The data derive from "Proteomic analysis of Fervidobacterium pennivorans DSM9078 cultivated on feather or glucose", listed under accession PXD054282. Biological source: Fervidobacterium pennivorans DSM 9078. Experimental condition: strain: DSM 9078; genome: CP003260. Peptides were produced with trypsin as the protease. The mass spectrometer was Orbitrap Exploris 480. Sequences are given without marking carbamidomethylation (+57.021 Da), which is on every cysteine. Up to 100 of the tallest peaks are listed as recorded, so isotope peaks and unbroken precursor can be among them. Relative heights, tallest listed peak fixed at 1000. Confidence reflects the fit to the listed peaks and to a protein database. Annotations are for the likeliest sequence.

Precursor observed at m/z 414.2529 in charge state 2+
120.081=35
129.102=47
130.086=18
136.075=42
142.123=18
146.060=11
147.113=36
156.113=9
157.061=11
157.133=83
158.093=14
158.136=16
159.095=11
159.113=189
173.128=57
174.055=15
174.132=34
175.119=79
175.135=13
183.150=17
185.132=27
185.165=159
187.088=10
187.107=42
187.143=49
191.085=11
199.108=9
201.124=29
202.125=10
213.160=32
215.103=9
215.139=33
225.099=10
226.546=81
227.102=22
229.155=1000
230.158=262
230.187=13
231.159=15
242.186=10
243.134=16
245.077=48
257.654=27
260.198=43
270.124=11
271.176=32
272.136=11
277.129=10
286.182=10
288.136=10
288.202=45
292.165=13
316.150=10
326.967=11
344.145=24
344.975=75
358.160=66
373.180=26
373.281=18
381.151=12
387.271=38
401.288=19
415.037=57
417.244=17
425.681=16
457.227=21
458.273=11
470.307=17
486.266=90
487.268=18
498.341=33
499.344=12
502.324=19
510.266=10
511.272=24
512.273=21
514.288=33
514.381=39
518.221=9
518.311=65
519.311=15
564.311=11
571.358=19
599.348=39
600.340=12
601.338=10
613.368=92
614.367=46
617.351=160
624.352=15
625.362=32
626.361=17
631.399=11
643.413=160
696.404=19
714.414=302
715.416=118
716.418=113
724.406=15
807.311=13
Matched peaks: 187.143 -> a2; 215.139 -> b2; 229.155 -> y2; 230.158 -> y2+i; 231.159 -> y2+2i; 272.136 -> internal-DR; 373.180 -> internal-TDR; 458.273 -> a4; 486.266 -> b4; 487.268 -> b4+i; 498.341 -> y4; 499.344 -> y4+i; 571.358 -> a5; 599.348 -> b5; 613.368 -> y5; 614.367 -> y5+i; 696.404 -> b6; 714.414 -> y6; 715.416 -> y6+i
Sequences that fit: {"ITDRIPL": 0.98}
Theoretical neutral mass: 826.4913 Da
Precursor error: -0.0 ppm
Matched intensity: 45%
Bond coverage: 6 of 6
Source protein: PDZ domain-containing protein (Ferpe_0387, H9UAI4)
Position in protein: 511-517
Species: Fervidobacterium pennivorans
Specificity: one end was not made by the enzyme